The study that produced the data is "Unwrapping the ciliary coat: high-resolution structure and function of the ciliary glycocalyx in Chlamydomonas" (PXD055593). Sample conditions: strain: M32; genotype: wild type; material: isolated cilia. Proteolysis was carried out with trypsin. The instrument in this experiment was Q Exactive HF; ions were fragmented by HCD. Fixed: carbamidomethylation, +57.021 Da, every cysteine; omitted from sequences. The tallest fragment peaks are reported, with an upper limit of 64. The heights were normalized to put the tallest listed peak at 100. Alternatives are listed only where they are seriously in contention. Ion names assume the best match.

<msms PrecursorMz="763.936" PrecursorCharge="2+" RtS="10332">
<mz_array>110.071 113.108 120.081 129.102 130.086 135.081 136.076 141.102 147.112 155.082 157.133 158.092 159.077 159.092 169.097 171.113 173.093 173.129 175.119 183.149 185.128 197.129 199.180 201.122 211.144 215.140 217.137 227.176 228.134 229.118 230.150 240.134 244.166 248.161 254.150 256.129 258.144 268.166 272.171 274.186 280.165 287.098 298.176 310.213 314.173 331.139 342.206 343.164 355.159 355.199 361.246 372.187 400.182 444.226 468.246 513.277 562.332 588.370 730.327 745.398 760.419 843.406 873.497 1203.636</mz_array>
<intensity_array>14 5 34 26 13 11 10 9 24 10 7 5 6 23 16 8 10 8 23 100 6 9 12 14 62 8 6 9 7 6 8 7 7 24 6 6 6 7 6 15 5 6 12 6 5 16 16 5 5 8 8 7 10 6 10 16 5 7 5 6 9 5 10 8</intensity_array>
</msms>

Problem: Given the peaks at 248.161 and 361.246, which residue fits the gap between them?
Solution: A residue mass of 113.084, that of leucine or isoleucine (L/I), matches the observed gap of 113.085.

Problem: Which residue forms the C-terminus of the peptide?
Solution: Residue: lysine (K).

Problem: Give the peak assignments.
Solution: 129.102 y1-18; 130.086 y1-17; 147.112 y1; 159.092 immonium W; 183.149 a2; 211.144 b2; 230.150 y2-18; 240.134 int(ISG-18); 248.161 y2; 258.144 int(ISG); 280.165 int(PIS-18); 287.098 int(GDN); 298.176 int(PIS); 331.139 int(SGW); 343.164 int(DNL); 355.199 int(PISG); 361.246 y3; 400.182 int(LGDN); 444.226 int(ISGW); 588.370 y5; 760.419 y7; 873.497 y8; 1203.636 y11

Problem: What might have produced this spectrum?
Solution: LPISGWLGDNLITK, 99%

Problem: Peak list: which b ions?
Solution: b2.

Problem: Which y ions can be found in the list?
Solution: y1, y2, y3, y5, y7, y8 and y11.